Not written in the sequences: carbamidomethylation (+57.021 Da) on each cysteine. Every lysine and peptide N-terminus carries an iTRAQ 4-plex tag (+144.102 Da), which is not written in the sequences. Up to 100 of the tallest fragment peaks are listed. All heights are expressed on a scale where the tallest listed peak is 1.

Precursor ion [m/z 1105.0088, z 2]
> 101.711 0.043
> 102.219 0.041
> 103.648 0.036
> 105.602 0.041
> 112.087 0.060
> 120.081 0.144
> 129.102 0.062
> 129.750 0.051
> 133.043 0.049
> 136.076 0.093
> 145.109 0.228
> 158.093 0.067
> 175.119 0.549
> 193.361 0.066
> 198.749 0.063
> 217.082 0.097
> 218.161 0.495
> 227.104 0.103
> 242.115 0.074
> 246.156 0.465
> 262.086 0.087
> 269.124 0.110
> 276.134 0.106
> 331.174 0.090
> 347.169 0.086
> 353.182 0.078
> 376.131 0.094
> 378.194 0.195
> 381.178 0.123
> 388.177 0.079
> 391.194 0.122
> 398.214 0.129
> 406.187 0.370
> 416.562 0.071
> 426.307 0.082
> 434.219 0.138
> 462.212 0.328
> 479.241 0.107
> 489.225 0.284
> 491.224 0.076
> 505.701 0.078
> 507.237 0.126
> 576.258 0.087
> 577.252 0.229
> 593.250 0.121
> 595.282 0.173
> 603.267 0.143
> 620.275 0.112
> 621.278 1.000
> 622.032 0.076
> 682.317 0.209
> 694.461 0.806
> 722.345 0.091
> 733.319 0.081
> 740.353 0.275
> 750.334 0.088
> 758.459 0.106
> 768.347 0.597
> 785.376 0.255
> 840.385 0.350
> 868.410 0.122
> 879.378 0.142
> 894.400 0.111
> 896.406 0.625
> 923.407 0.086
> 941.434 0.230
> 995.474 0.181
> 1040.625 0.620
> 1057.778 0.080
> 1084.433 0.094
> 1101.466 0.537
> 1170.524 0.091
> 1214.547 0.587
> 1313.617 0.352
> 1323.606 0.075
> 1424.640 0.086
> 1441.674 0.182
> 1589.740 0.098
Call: TCTNFQVLCTGTSGFSER, 99%
Mods: only the fixed ones | Formula: C89[13C]3H145N26[15N]O32S2 | Mass error: -1.4 ppm | Explained intensity: 68% | Bond coverage: 14 of 17 | Taxon: Mus musculus | Observed mass: 2208.003 Da | Stretches of unproven order: G11-T12, G14-F15, S16-E17
Annotated peaks: 175.12 is y1 | 391.19 is y3 | 595.28 is y5 | 682.32 is y6 | 840.39 is y8 | 941.43 is y9 | 1101.47 is y10 | 1214.55 is y11 | 1313.62 is y12 | 1441.67 is y13 | 246.16 is b1 | 406.19 is b2 | 507.24 is b3 | 621.28 is b4 | 768.35 is b5 | 896.41 is b6 | 995.47 is b7 | 158.09 is y1-NH3 | 462.21 is y9-H2O++ | 1084.43 is y10-NH3 | 1424.64 is y13-NH3 | 388.18 is b2-H2O | 489.23 is b3-H2O | 603.27 is b4-H2O | 750.33 is b5-H2O | 879.38 is b6-NH3 | 218.16 is a1 | 378.19 is a2 | 479.24 is a3 | 740.35 is a5 | 868.41 is a6 | 217.08 is internal SE | 262.09 is internal CT | 276.13 is internal FQ | 376.13 is internal CTN | 491.22 is internal TNFQ | 112.09 is Imm-R-NH3 | 120.08 is Imm-F | 133.04 is Imm-C(cam) | 145.11 is whole tag

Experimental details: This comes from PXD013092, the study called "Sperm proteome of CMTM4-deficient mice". The material is from Mus musculus. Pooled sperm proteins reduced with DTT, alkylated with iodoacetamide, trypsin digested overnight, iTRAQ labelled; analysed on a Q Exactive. Peptides were produced with trypsin as the protease. Source instrument: Q Exactive.